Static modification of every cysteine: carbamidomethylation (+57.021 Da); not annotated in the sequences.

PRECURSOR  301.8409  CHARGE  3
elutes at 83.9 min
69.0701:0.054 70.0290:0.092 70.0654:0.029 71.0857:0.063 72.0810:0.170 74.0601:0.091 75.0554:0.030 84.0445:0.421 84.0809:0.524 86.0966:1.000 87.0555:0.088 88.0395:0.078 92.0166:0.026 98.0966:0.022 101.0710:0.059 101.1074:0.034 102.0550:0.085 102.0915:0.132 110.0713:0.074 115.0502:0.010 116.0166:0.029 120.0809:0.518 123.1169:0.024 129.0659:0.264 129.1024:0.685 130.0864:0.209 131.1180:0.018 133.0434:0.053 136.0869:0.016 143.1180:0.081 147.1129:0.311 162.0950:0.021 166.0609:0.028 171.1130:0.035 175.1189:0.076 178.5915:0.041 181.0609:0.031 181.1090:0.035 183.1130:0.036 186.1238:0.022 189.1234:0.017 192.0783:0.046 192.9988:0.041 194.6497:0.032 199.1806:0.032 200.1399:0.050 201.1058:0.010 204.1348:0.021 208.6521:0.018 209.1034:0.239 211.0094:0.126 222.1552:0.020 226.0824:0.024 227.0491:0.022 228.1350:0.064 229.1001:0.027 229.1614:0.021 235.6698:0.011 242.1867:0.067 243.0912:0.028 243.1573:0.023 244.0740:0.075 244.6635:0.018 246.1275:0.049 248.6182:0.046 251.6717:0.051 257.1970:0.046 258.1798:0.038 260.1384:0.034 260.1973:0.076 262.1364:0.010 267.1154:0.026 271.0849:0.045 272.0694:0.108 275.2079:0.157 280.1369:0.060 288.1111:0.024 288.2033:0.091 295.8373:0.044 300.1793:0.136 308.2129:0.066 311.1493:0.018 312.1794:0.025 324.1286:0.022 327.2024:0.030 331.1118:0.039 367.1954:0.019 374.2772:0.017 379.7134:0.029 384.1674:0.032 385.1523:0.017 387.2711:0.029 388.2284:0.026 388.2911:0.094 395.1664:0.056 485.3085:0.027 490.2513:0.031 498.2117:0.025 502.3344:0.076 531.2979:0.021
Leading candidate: QCLNLKK
ID confidence: 99%
Runners-up: none
PTMs: only the fixed ones
Formula: C38H70N12O11S
Mass error: +0.1 ppm
Protein: Glucokinase (glk, Q9ZKB0)
Location: 95-101
Stretches of unproven order: none
Fragment matches: y1 2+ 74.0601, Q-NH3 immonium 84.0445, K-NH3 immonium 84.0809, L/I immonium 86.0966, N immonium 87.0555, a1 101.0710, K immonium 101.1074, y1-H2O 129.1024, y1-NH3 130.0864, C(cam) immonium 133.0434, y1 147.1129, y3 2+ 194.6497, y4-NH3 2+ 243.1573, y4 2+ 251.6717, y2-H2O 257.1970, y2-NH3 258.1798, b2-H2O 271.0849, b2-NH3 272.0694, y2 275.2079, precursor-H2O 3+ 295.8373, y5 2+ 308.2129, y6-NH3 2+ 379.7134, b3-H2O 384.1674, b3-NH3 385.1523, y6 2+ 388.2284, y3 388.2911, y4-NH3 485.3085, b4-H2O 498.2117, y4 502.3344

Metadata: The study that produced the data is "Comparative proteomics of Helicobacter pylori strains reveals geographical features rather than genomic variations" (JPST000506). Sample conditions: organism: Helicobacter pylori. The proteins had been digested by trypsin.